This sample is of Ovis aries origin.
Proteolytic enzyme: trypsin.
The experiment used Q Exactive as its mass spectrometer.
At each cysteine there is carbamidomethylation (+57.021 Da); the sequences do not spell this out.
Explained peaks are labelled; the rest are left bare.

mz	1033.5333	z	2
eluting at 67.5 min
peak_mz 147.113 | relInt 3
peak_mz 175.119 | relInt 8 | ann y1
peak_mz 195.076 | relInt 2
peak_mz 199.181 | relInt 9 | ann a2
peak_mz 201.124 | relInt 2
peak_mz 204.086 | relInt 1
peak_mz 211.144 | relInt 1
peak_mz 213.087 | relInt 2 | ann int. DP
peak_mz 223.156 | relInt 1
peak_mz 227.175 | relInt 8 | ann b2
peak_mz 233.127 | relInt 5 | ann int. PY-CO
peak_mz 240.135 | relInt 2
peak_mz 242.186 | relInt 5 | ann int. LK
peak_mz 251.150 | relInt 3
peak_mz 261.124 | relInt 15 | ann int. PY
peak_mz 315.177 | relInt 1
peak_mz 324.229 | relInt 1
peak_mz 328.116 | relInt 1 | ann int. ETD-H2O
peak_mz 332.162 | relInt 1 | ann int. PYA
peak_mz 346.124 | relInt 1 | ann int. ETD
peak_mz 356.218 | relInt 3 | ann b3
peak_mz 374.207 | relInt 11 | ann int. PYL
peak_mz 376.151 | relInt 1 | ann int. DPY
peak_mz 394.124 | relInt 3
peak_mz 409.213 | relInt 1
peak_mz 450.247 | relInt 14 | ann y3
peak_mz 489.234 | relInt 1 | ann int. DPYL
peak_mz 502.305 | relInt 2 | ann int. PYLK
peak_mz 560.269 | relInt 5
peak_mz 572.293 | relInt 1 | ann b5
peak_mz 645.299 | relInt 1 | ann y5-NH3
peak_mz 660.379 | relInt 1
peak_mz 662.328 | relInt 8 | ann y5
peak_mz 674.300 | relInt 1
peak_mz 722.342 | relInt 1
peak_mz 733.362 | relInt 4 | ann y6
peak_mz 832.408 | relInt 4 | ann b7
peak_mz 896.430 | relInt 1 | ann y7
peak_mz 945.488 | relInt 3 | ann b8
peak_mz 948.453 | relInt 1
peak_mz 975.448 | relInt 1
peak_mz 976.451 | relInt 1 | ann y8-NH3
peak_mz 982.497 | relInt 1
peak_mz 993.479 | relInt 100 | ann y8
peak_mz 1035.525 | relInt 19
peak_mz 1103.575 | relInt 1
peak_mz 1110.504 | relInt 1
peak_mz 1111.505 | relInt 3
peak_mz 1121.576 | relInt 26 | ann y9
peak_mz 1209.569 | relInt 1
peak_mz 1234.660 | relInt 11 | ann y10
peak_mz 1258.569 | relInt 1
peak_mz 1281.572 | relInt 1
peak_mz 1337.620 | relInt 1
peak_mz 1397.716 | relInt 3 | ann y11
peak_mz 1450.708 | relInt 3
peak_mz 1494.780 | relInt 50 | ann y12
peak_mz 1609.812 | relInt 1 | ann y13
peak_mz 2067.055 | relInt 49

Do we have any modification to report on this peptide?
None.

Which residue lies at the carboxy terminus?
Arginine, i.e. R.

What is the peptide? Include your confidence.
#1 LLETDPYLKPYAPDFQR (confidence 0.99)

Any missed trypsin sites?
Missed cleavages: none.